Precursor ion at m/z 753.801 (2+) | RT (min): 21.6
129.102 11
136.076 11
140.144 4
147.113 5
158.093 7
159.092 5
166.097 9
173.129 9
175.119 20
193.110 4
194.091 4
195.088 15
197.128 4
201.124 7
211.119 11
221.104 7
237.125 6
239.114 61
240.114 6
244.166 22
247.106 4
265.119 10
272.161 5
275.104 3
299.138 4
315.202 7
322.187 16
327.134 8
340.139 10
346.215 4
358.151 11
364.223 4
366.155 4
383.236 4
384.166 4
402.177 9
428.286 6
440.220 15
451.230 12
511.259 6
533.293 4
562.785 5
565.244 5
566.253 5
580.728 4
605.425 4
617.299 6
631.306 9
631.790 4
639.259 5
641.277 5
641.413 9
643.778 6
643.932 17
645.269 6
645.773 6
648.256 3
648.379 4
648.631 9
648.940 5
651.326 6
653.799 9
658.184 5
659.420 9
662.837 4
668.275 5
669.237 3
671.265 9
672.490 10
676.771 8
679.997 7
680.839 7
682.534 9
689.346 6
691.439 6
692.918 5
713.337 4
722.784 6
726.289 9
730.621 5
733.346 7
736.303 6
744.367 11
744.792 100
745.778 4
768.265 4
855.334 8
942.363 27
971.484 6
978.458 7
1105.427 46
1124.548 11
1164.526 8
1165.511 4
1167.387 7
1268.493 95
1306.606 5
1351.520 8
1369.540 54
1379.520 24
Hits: {"HTYYSEC[Carbamidomethyl]DEFR": "secure"}
Share of listed intensity explained: 51%
Observed mass: 1505.587 Da
Stretches of unproven order: none
Labelled peaks: [(136.076, "immonium Y"), (158.093, "y1-NH3"), (175.119, "y1"), (211.119, "a2"), (221.104, "b2-H2O"), (237.125, "TY-CO internal"), (239.114, "b2"), (247.106, "TY-H2O internal"), (265.119, "TY internal"), (299.138, "YY-CO internal"), (322.187, "y2"), (327.134, "YY internal"), (384.166, "b3-H2O"), (402.177, "b3"), (451.230, "y3"), (565.244, "b4"), (566.253, "y4"), (726.289, "y5"), (744.792, "p-H2O++"), (855.334, "y6"), (942.363, "y7"), (1105.427, "y8"), (1268.493, "y9"), (1351.520, "y10-H2O"), (1369.540, "y10")]

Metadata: Proteins were proteolysed with trypsin. Acquisition: HCD on LTQ Orbitrap Elite.